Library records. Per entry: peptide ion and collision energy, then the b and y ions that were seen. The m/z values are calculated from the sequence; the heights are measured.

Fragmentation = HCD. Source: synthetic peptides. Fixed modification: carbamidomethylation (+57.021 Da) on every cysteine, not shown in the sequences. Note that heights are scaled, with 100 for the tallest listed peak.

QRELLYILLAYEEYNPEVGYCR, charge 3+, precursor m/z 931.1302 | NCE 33
<pre>
{175.119, 6.7} "y1"
{335.150, 11.4} "y2"
{402.224, 10.3} "b6²⁺"
{440.703, 11.2} "y7²⁺"
{458.766, 26.1} "b7²⁺"
{498.213, 6.0} "y3"
{515.308, 37.5} "b8²⁺"
{527.294, 3.1} "b4"
{555.234, 45.8} "y4"
{571.850, 16.0} "b9²⁺"
{607.369, 12.5} "b10²⁺"
{640.378, 9.4} "b5"
{654.303, 28.7} "y5"
{783.345, 8.6} "y6"
{803.441, 29.7} "b6"
{880.398, 100.0} "y7"
{916.525, 47.4} "b7"
{994.441, 42.3} "y8"
{1029.609, 42.1} "b8"
{1142.693, 24.0} "b9"
{1157.504, 29.4} "y9"
{1213.730, 29.7} "b10"
{1286.547, 25.2} "y10"
{1376.794, 8.0} "b11"
{1415.590, 17.9} "y11"
{1505.836, 4.1} "b12"
{1578.653, 13.1} "y12"
{1634.879, 5.5} "b13"
{1649.690, 7.7} "y13"
</pre>

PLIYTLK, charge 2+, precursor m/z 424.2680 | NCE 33
<pre>
{147.113, 43.6} "y1"
{211.144, 86.2} "b2"
{260.197, 33.3} "y2"
{319.200, 0.3} "y5²⁺"
{324.228, 24.3} "b3"
{361.245, 45.2} "y3"
{487.292, 7.2} "b4"
{524.308, 52.3} "y4"
{588.339, 6.6} "b5"
{637.392, 100.0} "y5"
{701.423, 0.9} "b6"
{750.476, 67.6} "y6"
</pre>

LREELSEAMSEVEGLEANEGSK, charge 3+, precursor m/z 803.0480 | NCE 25
<pre>
{147.113, 17.0} "y1"
{291.166, 15.2} "y3"
{420.209, 10.0} "y4"
{464.740, 19.4} "b8²⁺"
{530.261, 6.1} "b9²⁺"
{534.252, 16.8} "y5"
{566.778, 5.6} "y11²⁺"
{573.777, 16.0} "b10²⁺"
{605.289, 37.6} "y6"
{638.298, 14.8} "b11²⁺"
{641.362, 10.4} "b5"
{687.832, 29.2} "b12²⁺"
{728.394, 6.5} "b6"
{734.332, 56.0} "y7"
{752.353, 11.4} "b13²⁺"
{780.864, 6.0} "b14²⁺"
{847.416, 17.9} "y8"
{857.436, 18.1} "b7"
{904.437, 100.0} "y9"
{928.473, 37.1} "b8"
{1033.480, 78.4} "y10"
{1059.514, 30.9} "b9"
{1132.548, 21.9} "y11"
{1146.546, 11.8} "b10"
{1261.591, 9.2} "y12"
{1275.589, 37.2} "b11"
{1348.623, 8.6} "y13"
{1374.657, 15.4} "b12"
</pre>

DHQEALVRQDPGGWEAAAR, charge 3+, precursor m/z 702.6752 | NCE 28
<pre>
{175.119, 2.7} "y1"
{253.093, 27.0} "b2"
{381.152, 6.7} "b3"
{388.230, 1.7} "y4"
{457.728, 2.5} "y9²⁺"
{475.246, 1.5} "b8²⁺"
{510.194, 3.8} "b4"
{539.275, 3.0} "b9²⁺"
{579.270, 1.7} "y11²⁺"
{581.231, 3.5} "b5"
{596.789, 20.1} "b10²⁺"
{657.321, 4.4} "y12²⁺"
{694.315, 3.3} "b6"
{703.352, 100.0} "y6"
{706.855, 4.2} "y13²⁺"
{763.397, 5.1} "y14²⁺"
{798.916, 8.8} "y15²⁺"
{817.395, 2.6} "y8"
{863.437, 18.4} "y16²⁺"
{914.448, 24.4} "y9"
{927.466, 31.4} "y17²⁺"
{1192.571, 1.9} "b10"
</pre>

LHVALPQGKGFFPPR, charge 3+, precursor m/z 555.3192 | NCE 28
<pre>
{175.119, 7.4} "y1"
{251.150, 71.1} "b2"
{350.219, 24.9} "b3"
{369.224, 12.3} "y3"
{421.256, 12.1} "b4"
{424.742, 2.4} "y7²⁺"
{453.253, 3.4} "y8²⁺"
{501.298, 3.0} "b10²⁺"
{516.293, 6.7} "y4"
{534.340, 15.5} "b5"
{565.809, 78.3} "y10²⁺"
{574.832, 1.6} "b11²⁺"
{622.351, 17.4} "y11²⁺"
{648.367, 0.9} "b12²⁺"
{657.870, 39.6} "y12²⁺"
{663.361, 6.7} "y5"
{707.404, 100.0} "y13²⁺"
{720.383, 30.0} "y6"
{759.451, 3.5} "b7"
{816.473, 2.6} "b8"
{848.478, 1.7} "y7"
{905.499, 6.5} "y8"
{1033.558, 1.4} "y9"
{1130.611, 9.6} "y10"
</pre>

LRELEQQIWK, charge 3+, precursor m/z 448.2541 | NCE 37
<pre>
{147.113, 47.8} "y1"
{200.121, 3.9} "b3²⁺"
{256.663, 2.3} "b4²⁺"
{270.192, 33.0} "b2"
{321.184, 3.1} "b5²⁺"
{333.192, 82.2} "y2"
{385.214, 2.0} "b6²⁺"
{399.235, 100.0} "b3"
{446.276, 20.4} "y3"
{512.319, 73.2} "b4"
{574.335, 7.1} "y4"
{641.362, 66.2} "b5"
{702.393, 5.2} "y5"
{769.420, 17.7} "b6"
{897.479, 7.5} "b7"
</pre>

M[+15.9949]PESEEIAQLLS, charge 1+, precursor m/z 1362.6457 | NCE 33
<pre>
{245.095, 30.4} "b2"
{374.138, 38.5} "b3"
{461.170, 17.0} "b4"
{590.213, 28.4} "b5"
{719.255, 100.0} "b6"
{832.339, 37.2} "b7"
{903.376, 25.0} "b8"
{1031.435, 14.4} "b9"
{1144.519, 6.5} "b10"
</pre>

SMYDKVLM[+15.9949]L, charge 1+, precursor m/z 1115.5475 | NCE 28
<pre>
{219.080, 12.8} "b2"
{382.143, 5.6} "b3"
{497.170, 21.1} "b4"
{619.385, 13.8} "y5"
{625.265, 22.7} "b5"
{724.333, 100.0} "b6"
{734.412, 7.9} "y6"
{837.417, 58.9} "b7"
{897.475, 10.2} "y7"
{984.453, 23.2} "b8"
</pre>

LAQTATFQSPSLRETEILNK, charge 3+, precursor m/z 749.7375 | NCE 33
<pre>
{147.113, 39.9} "y1"
{185.128, 61.5} "b2"
{244.166, 4.2} "y4²⁺"
{261.156, 100.0} "y2"
{313.187, 44.2} "b3"
{374.240, 57.0} "y3"
{414.235, 18.0} "b4"
{485.272, 7.3} "b5"
{487.324, 24.3} "y4"
{586.320, 4.7} "b6"
{616.366, 4.2} "y5"
{650.367, 39.1} "y11²⁺"
{693.883, 64.7} "y12²⁺"
{757.912, 54.8} "y13²⁺"
{831.446, 66.4} "y14²⁺"
{881.970, 92.0} "y15²⁺"
{917.489, 72.9} "y16²⁺"
{968.013, 81.1} "y17²⁺"
{1032.042, 11.2} "y18²⁺"
{1067.561, 12.9} "y19²⁺"
{1299.727, 31.9} "y11"
{1386.759, 22.0} "y12"
{1401.749, 6.2} "b13"
{1514.817, 8.1} "y13"
</pre>

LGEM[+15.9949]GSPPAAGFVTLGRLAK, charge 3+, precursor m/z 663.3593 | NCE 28
<pre>
{147.113, 18.8} "y1"
{171.113, 1.9} "b2"
{218.150, 7.7} "y2"
{300.155, 2.7} "b3"
{329.224, 3.5} "y6²⁺"
{331.234, 2.7} "y3"
{379.748, 23.1} "y7²⁺"
{429.282, 27.1} "y8²⁺"
{447.191, 1.3} "b4"
{487.335, 3.1} "y4"
{502.816, 13.7} "y9²⁺"
{531.327, 19.2} "y10²⁺"
{544.357, 51.5} "y5"
{566.846, 9.3} "y11²⁺"
{650.890, 30.1} "y13²⁺"
{657.441, 27.9} "y6"
{688.297, 19.7} "b7"
{699.417, 3.0} "y14²⁺"
{758.488, 100.0} "y7"
{829.422, 3.7} "b17²⁺"
{844.961, 1.1} "y17²⁺"
{856.387, 17.1} "b9"
{857.557, 25.2} "y8"
{885.964, 7.1} "b18²⁺"
{921.483, 9.4} "b19²⁺"
{927.424, 10.8} "b10"
{984.445, 42.7} "b11"
{1004.625, 5.5} "y9"
{1061.647, 11.5} "y10"
{1131.514, 19.3} "b12"
{1203.721, 1.2} "y12"
{1230.582, 2.6} "b13"
{1300.774, 5.0} "y13"
{1331.630, 1.5} "b14"
</pre>

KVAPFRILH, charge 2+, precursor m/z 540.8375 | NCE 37
<pre>
{156.077, 100.0} "y1"
{228.171, 2.4} "b2"
{269.161, 3.3} "y2"
{299.208, 2.0} "b3"
{391.737, 4.9} "y6²⁺"
{427.256, 2.6} "y7²⁺"
{685.414, 2.8} "y5"
{699.430, 2.0} "b6"
{782.467, 27.3} "y6"
{853.504, 34.8} "y7"
{925.598, 1.8} "b8"
{952.573, 12.4} "y8"
</pre>

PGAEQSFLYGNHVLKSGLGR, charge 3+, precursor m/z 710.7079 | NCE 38
<pre>
{155.081, 67.6} "b2"
{175.119, 16.2} "y1"
{226.119, 47.5} "b3"
{232.140, 7.6} "y2"
{309.190, 2.1} "y6²⁺"
{345.224, 2.5} "y3"
{355.161, 32.6} "b4"
{402.246, 15.4} "y4"
{483.220, 11.5} "b5"
{483.796, 6.9} "y9²⁺"
{489.278, 42.4} "y5"
{540.817, 1.7} "y10²⁺"
{569.328, 6.8} "y11²⁺"
{570.252, 6.1} "b6"
{617.373, 43.0} "y6"
{650.860, 17.1} "y12²⁺"
{707.402, 8.2} "y13²⁺"
{717.320, 5.8} "b7"
{730.457, 100.0} "y7"
{780.936, 6.0} "y14²⁺"
{824.452, 10.8} "y15²⁺"
{829.525, 48.2} "y8"
{830.404, 5.2} "b8"
{888.481, 1.6} "y16²⁺"
{966.584, 16.5} "y9"
{993.468, 2.0} "b9"
{1017.032, 1.5} "y19²⁺"
{1050.489, 1.8} "b10"
{1080.627, 7.6} "y10"
{1137.649, 32.6} "y11"
{1164.532, 6.5} "b11"
{1300.712, 23.2} "y12"
{1413.796, 8.0} "y13"
</pre>

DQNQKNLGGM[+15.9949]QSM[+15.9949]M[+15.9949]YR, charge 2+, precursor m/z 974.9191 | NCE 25
<pre>
{175.119, 7.3} "y1"
{244.093, 14.9} "b2"
{486.194, 34.2} "b4"
{614.289, 16.5} "b5"
{719.285, 11.7} "y5"
{728.332, 29.9} "b6"
{732.326, 15.9} "y12²⁺"
{796.355, 20.1} "y13²⁺"
{841.416, 50.5} "b7"
{853.376, 22.8} "y14²⁺"
{898.438, 13.0} "b8"
{917.406, 100.0} "y15²⁺"
{1051.401, 10.8} "y8"
{1108.422, 35.0} "y9"
{1221.506, 11.4} "y10"
{1335.549, 21.0} "y11"
</pre>

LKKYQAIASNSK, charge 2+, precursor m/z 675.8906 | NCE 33
<pre>
{147.113, 12.2} "y1"
{234.145, 22.7} "y2"
{242.186, 33.9} "b2"
{348.188, 14.3} "y3"
{370.281, 10.1} "b3"
{435.220, 22.6} "y4"
{506.257, 48.2} "y5"
{533.345, 17.4} "b4"
{555.301, 96.5} "y10²⁺"
{619.341, 72.0} "y6"
{619.349, 72.0} "y11²⁺"
{661.403, 7.8} "b5"
{690.378, 39.9} "y7"
{732.440, 10.0} "b6"
{818.437, 37.2} "y8"
{845.524, 9.2} "b7"
{916.561, 8.6} "b8"
{981.500, 100.0} "y9"
{1109.595, 58.4} "y10"
{1117.636, 4.7} "b10"
</pre>